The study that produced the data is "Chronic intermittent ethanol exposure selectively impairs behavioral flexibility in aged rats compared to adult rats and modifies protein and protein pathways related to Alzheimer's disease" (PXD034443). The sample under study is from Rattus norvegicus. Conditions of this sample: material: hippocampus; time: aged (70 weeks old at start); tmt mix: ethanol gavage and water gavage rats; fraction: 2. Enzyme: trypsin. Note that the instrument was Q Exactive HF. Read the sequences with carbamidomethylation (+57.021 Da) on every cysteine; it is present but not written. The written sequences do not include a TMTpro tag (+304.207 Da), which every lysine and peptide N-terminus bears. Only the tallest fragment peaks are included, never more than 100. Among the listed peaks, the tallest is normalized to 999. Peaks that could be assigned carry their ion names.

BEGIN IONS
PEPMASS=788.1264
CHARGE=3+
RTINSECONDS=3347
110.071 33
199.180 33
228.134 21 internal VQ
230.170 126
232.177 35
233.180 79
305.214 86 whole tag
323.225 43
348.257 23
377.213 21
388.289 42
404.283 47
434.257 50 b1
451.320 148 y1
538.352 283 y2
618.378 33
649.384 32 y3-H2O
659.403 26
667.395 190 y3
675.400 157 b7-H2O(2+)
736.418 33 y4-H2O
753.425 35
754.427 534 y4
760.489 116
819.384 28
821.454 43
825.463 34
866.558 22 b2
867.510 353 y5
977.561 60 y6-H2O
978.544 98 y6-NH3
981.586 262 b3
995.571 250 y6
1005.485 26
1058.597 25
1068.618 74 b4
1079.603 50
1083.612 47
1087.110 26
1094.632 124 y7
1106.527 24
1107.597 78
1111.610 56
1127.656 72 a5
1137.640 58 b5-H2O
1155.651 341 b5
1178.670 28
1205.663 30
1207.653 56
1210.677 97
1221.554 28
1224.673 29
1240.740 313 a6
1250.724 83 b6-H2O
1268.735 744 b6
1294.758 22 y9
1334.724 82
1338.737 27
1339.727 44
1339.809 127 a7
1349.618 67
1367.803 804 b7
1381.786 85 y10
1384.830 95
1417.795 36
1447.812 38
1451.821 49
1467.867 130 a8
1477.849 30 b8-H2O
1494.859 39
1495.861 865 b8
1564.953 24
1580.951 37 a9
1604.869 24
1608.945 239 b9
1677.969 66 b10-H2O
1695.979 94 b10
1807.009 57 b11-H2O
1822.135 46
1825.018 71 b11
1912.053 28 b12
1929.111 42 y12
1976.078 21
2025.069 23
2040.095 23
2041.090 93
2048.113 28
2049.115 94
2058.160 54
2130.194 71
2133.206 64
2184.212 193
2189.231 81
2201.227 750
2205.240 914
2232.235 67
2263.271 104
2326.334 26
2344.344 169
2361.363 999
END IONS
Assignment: EKDSSLVQLSESK
Reliability: 99%
Theoretical neutral mass: 2361.3573 Da
Intensity explained: 55%
Backbone bonds with an ion: 12 of 12
Protein: Calcium-binding and coiled-coil domain-containing protein 1 (Calcoco1, Q66HR5)
Protein positions: 457-469
Taxon: Rattus norvegicus
Observed mass: 2361.357 Da
Stretches of unproven order: none